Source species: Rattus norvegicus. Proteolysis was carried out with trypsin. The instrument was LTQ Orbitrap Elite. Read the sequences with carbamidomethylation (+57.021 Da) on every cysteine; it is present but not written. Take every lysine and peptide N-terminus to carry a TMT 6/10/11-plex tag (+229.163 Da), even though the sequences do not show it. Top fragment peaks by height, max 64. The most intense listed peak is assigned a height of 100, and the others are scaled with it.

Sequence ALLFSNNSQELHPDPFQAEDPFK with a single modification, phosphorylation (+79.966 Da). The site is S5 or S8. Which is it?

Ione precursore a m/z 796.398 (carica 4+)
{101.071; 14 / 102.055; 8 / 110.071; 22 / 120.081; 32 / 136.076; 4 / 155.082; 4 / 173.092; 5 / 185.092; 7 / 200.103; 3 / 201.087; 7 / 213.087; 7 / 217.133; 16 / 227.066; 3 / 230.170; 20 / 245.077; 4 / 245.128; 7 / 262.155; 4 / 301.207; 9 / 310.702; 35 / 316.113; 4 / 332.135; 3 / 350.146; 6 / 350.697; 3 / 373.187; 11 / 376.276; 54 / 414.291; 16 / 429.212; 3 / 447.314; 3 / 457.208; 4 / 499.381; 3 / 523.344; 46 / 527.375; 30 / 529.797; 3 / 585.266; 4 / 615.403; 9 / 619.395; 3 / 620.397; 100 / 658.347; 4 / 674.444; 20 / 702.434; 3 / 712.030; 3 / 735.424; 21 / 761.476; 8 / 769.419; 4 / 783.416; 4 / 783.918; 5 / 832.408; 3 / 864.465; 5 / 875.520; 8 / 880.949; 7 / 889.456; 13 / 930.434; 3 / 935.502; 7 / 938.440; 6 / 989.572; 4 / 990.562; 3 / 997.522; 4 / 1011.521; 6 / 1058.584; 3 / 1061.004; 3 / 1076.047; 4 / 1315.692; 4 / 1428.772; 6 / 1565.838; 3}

b5 at 761.476 and b6 at 875.520 can be matched with the modification on S8, but not with it on S5. Answer: S8 (ALLFSNNS(ph)QELHPDPFQAEDPFK).

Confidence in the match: 99%
Interpreted peaks: 376.276 (y1 +K) | 523.344 (y2 +F) | 620.397 (y3 +P) | 310.702 (y3 2+) | 735.424 (y4 +D) | 864.465 (y5 +E) | 935.502 (y6 +A) | 301.207 (b1 +A) | 414.291 (b2 +L) | 527.375 (b3 +L) | 674.444 (b4 +F) | 761.476 (b5 +S) | 875.520 (b6 +N) | 832.408 (b12 2+) | 938.440 (b14 2+ +PD) | 1058.584 (b8-H3PO4) | 1315.692 (b10-H3PO4) | 1428.772 (b11-H3PO4) | 1565.838 (b12-H3PO4) | 783.416 (b12-H3PO4 2+) | 889.456 (b14-H3PO4 2+) | 1011.521 (b16-H3PO4 2+) | 499.381 (a3) | 173.092 (int. AE-CO) | 185.092 (int. PD-CO) | 200.103 (int. QA) | 201.087 (int. AE) | 213.087 (int. PD) | 217.133 (int. PF-CO) | 227.066 (int. ED-H2O) | 245.077 (int. ED) | 245.128 (int. PF) | 316.113 (int. AED) | 350.146 (int. HPD) | 373.187 (int. PFQ) | 457.208 (int. PDPF) | 585.266 (int. PDPFQ) | 101.071 (Imm-Q) | 102.055 (Imm-E) | 110.071 (Imm-H) | 120.081 (Imm-F) | 230.170 (intact tag) | 783.918 (b12-H3PO4 2+ iso1)